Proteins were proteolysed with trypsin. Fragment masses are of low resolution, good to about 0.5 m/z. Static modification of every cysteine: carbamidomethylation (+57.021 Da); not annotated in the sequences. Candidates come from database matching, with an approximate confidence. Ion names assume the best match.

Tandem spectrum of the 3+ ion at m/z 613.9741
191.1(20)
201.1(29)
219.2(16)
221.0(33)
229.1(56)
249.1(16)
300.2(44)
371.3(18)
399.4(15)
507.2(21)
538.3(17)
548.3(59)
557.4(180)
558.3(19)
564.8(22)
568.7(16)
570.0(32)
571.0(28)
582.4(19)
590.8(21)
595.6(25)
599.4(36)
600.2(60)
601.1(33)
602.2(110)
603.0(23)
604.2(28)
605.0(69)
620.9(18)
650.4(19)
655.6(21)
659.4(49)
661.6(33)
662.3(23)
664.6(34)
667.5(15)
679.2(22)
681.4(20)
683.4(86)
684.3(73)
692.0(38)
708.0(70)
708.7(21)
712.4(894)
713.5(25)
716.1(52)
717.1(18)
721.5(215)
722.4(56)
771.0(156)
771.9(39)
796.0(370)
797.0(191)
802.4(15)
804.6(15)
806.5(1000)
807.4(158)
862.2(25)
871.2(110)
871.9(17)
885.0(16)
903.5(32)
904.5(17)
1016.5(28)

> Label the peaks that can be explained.
201.1 is a2+ | 229.1 is b2+ | 300.2 is b3+ | 507.2 is y9++ | 564.8 is y10++ | 664.6 is y12++ | 712.4 is b7+ | 713.5 is b7+ isotope | 721.5 is y13++ | 771.0 is y14++ | 806.5 is y15++ | 871.2 is y16++

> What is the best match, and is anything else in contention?
VEAVNQADAIIHDTESK
Estimated probability: 99%
Alternatives: none in contention

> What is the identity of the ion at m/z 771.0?
The peak at m/z 771.0 is assigned to y14++, which represents the last 14 residues (VNQADAIIHDTESK), charge 2+.

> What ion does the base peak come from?
The annotation at m/z 806.5 is y15++, which stands for the last 15 residues (AVNQADAIIHDTESK), charge 2+.

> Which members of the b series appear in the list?
b2, b3 and b7.